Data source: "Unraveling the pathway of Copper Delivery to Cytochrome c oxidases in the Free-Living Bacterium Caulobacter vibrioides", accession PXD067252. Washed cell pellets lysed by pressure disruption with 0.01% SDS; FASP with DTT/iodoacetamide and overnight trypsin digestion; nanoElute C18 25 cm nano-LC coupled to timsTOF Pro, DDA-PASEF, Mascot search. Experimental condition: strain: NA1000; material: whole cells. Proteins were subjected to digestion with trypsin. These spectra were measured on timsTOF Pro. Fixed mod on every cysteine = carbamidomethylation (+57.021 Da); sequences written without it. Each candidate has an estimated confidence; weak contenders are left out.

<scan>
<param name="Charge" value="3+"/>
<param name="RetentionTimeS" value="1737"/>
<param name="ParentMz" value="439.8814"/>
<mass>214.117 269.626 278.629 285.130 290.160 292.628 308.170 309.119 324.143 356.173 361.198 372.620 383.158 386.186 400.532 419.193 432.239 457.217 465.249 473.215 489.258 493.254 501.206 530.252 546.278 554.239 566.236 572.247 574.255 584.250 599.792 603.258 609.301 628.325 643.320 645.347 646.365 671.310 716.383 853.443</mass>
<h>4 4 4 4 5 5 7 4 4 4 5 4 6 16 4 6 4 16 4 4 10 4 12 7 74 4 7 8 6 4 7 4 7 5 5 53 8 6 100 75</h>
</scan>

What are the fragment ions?
  361.20 y2
  432.24 y3
  489.26 y4
  546.28 y5
  645.35 y6
  716.38 y7
  853.44 y8
  628.33 y6-NH3
  599.79 y11-H2O++
  584.25 b5-H2O
  292.63 b5-H2O++
  214.12 int. VGG
  308.17 int. HAV
  356.17 int. FHA
  457.22 int. TFHA
  501.21 int. DTFH

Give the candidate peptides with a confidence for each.
TDTFHAVGGAWR
Certainty: confident